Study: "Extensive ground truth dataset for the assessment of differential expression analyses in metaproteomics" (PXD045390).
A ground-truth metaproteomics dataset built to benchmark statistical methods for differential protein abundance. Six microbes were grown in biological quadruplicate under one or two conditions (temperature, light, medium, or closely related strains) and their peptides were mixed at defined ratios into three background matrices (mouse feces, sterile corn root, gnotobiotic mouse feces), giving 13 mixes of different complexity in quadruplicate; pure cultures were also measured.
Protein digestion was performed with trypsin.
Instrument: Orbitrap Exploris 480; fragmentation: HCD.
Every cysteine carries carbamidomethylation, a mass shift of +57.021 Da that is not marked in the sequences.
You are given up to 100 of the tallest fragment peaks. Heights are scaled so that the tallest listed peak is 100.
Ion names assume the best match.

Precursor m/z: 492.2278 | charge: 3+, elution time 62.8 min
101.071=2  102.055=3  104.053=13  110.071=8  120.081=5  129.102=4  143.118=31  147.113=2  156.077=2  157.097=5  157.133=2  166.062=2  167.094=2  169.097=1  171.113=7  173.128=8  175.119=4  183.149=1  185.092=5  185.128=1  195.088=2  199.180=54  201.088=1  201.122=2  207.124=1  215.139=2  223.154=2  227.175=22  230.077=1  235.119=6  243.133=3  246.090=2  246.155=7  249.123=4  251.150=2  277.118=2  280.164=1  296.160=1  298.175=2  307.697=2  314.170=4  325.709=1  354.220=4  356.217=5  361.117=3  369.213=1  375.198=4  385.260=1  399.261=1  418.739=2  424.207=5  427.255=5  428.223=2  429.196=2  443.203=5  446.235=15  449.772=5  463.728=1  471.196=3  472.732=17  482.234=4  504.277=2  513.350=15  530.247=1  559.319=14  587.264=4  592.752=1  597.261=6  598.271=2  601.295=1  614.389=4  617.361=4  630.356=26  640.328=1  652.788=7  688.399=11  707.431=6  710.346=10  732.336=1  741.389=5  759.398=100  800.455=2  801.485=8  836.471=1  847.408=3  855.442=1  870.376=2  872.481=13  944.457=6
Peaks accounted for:
175.119 y1
482.234 y4
597.261 y5
710.346 y6
847.408 y7
424.207 y7(2+)
944.457 y8
472.732 y8(2+)
530.247 y9(2+)
587.264 y10(2+)
652.788 y11(2+)
171.113 b2
463.728 y8-H2O(2+)
143.118 a2
361.117 int MND
104.053 Imm-M
110.071 Imm-H
Top candidate: GLMNDPHLDGSYR (0.99)
Modifications: none
Molecular formula: C62H95N19O21S
Explained intensity: 23%
Backbone bonds with an ion: 9 of 12
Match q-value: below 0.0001
Precursor neutral mass: 1473.662 Da
Residues whose order the peaks leave open: G1-L2, G10-Y12